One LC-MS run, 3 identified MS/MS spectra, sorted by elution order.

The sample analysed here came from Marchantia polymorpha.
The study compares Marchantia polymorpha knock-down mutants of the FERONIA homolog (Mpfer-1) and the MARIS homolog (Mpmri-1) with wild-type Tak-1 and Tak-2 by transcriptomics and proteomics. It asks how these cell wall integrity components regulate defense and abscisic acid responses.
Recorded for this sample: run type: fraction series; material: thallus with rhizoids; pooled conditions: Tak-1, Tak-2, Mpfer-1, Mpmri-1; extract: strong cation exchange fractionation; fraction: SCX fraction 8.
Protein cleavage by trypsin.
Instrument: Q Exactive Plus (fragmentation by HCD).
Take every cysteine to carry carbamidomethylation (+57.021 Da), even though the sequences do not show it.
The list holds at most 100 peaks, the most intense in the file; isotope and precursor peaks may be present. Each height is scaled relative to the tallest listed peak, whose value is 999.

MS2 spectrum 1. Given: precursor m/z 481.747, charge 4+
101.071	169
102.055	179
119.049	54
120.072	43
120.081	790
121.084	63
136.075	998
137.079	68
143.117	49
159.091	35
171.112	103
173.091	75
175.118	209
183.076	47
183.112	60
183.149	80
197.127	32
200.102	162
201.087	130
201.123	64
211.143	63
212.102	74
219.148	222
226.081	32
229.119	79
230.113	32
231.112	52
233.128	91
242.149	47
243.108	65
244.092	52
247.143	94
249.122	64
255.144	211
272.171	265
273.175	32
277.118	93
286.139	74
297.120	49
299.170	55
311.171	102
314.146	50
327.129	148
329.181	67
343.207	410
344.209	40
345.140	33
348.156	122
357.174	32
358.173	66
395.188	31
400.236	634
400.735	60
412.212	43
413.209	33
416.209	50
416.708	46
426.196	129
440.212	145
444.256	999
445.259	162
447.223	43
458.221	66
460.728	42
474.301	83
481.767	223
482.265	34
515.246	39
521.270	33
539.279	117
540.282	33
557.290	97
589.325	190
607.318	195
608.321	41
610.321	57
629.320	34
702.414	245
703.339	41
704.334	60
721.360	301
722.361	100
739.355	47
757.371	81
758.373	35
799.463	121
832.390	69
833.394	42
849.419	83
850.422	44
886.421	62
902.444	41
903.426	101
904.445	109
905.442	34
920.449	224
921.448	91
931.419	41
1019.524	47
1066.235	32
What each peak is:
175.118: y1
272.171: y2
343.207: y3
444.256: y4
607.318: y5
721.360: y6
849.419: y7
920.449: y8
460.728: y8²⁺
1019.524: y9
229.119: b2
286.139: b3
357.174: b4
458.221: b5
557.290: b6
757.371: b8
904.445: b9
255.144: y2-NH3
704.334: y6-NH3
832.390: y7-NH3
416.209: y7-H2O²⁺
902.444: y8-H2O
903.426: y8-NH3
440.212: b5-H2O
539.279: b6-H2O
610.321: b7-H2O
739.355: b8-H2O
886.421: b9-H2O
201.123: a2
329.181: a4
143.117: internal VA-CO
171.112: internal VA
173.091: internal AT
183.076: internal AE-H2O
200.102: internal AQ
201.087: internal AE
212.102: internal GAT-H2O
219.148: internal FV-CO
230.113: internal GAT
243.108: internal QN
244.092: internal DGA
247.143: internal FV
249.122: internal EF-CO
277.118: internal EF
299.170: internal VAQ
314.146: internal AQN
345.140: internal DGAT
348.156: internal AEF
447.223: internal VAEF
101.071: imm. Q
102.055: imm. E
120.081: imm. F
136.075: imm. Y
121.084: imm. F+i
137.079: imm. Y+i
273.175: y2+i
344.209: y3+i
416.708: y7-H2O²⁺+i
445.259: y4+i
540.282: b6-H2O+i
608.321: y5+i
722.361: y6+i
758.373: b8+i
833.394: y7-NH3+i
850.422: y7+i
905.442: b9+i
921.448: y8+i
Ranking: {"LDGATVAEFVAQNYTAPR isolated at M+1": "almost certain"}

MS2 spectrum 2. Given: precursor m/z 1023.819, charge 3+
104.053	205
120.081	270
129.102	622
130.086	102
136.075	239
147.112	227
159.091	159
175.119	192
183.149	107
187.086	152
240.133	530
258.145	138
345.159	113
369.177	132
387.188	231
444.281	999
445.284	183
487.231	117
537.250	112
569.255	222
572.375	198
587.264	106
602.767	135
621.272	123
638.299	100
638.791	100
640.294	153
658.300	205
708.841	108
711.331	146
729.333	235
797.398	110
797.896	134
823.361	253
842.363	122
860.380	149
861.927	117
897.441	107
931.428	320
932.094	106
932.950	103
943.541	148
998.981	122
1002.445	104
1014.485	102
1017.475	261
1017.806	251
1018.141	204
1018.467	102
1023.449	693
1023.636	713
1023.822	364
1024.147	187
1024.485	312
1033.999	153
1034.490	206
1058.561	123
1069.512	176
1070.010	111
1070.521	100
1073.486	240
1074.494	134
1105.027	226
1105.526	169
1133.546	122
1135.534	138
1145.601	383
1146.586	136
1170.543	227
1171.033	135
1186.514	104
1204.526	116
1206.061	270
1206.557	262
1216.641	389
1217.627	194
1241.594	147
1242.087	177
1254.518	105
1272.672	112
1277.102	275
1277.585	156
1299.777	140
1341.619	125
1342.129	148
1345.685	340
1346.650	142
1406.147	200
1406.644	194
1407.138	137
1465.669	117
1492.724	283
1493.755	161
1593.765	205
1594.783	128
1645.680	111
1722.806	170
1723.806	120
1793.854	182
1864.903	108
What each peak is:
147.112: y1
444.281: y4
572.375: y5
943.541: y8
1058.561: y9
1145.601: y10
1216.641: y11
1345.685: y12
1492.724: y13
1593.765: y14
797.398: y14²⁺
1722.806: y15
861.927: y15²⁺
1793.854: y16
897.441: y16²⁺
1864.903: y17
932.950: y17²⁺
1033.999: y19²⁺
1069.512: y20²⁺
1105.027: y21²⁺
1170.543: y22²⁺
1206.061: y23²⁺
1241.594: y24²⁺
1277.102: y25²⁺
1341.619: y26²⁺
1406.147: y27²⁺
258.145: b2
387.188: b3
587.264: b5
658.300: b6
729.333: b7
860.380: b8
931.428: b9
1002.445: b10
1073.486: b11
537.250: b11²⁺
1204.526: b12
602.767: b12²⁺
638.299: b13²⁺
129.102: y1-H2O
130.086: y1-NH3
240.133: b2-H2O
369.177: b3-H2O
569.255: b5-H2O
640.294: b6-H2O
711.331: b7-H2O
842.363: b8-H2O
1186.514: b12-H2O
1017.475: p-H2O³⁺
345.159: internal AAAM
104.053: imm. M
120.081: imm. F
445.284: y4+i
797.896: y14²⁺+i
1017.806: p-H2O³⁺+i
1018.141: p-H2O³⁺+2i
1018.467: p-H2O³⁺+3i
1070.010: y20²⁺+i
1074.494: b11+i
1105.526: y21²⁺+i
1206.557: y23²⁺+i
1242.087: y24²⁺+i
1342.129: y26²⁺+i
1406.644: y27²⁺+i
1407.138: y27²⁺+2i
1723.806: y15+i
Ranking: {"EKEEAAAMAAAMAAETFEASDEELKPSIK isolated at M+1": "almost certain"}

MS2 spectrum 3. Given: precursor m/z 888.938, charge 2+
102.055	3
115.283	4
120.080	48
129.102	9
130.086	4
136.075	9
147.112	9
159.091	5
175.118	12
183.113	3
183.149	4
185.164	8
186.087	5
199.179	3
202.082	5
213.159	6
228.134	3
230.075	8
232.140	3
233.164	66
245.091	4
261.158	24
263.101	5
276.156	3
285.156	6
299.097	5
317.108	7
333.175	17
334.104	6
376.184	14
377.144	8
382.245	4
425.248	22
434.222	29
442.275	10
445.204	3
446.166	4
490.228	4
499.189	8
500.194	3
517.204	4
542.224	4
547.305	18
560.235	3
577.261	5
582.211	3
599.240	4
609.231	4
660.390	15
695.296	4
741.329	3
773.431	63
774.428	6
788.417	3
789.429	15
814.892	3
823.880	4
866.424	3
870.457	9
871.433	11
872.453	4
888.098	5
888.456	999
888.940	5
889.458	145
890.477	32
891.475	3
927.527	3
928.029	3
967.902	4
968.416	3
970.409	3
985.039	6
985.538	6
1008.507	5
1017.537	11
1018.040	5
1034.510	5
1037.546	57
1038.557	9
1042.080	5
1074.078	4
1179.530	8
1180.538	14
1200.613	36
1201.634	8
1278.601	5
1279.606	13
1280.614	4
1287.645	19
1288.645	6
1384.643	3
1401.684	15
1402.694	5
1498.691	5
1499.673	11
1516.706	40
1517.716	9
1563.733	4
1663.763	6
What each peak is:
147.112: y1
276.156: y2
333.175: y3
434.222: y4
547.305: y5
660.390: y6
789.429: y7
1037.546: y9
1200.613: y10
1287.645: y11
1401.684: y12
1516.706: y13
1663.763: y14
261.158: b2
376.184: b3
490.228: b4
577.261: b5
129.102: y1-H2O
130.086: y1-NH3
1384.643: y12-NH3
1498.691: y13-H2O
1499.673: y13-NH3
823.880: y14-NH3²⁺
560.235: b5-NH3
233.164: a2
202.082: internal NS
230.075: internal DN
263.101: internal FD
299.097: internal DNS-H2O
317.108: internal DNS
377.144: internal FDN
102.055: imm. E
120.080: imm. F
136.075: imm. Y
1038.557: y9+i
1288.645: y11+i
1402.694: y12+i
1517.716: y13+i
Ranking: {"IFDNSYFTELLTGEK": "almost certain"}